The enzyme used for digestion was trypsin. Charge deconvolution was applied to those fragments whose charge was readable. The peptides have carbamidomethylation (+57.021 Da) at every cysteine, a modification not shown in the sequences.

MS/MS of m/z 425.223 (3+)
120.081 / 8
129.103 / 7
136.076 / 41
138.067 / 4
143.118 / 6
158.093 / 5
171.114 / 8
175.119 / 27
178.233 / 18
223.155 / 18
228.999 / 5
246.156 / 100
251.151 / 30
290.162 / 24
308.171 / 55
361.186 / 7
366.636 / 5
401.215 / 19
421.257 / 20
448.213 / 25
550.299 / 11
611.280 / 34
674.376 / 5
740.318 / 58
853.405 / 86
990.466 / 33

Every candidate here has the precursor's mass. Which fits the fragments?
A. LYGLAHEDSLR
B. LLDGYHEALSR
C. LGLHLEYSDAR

Result: C, LGLHLEYSDAR.

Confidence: 99%
Fragment assignments: 175.119 [y1], 246.156 [y2], 361.186 [y3], 448.213 [y4], 611.280 [y5], 740.318 [y6], 853.405 [y7], 990.466 [y8], 171.114 [b2], 421.257 [b4], 158.093 [y1-NH3], 143.118 [a2], 223.155 [int. LH-CO], 251.151 [int. LH], 308.171 [int. GLH], 136.076 [Y immonium]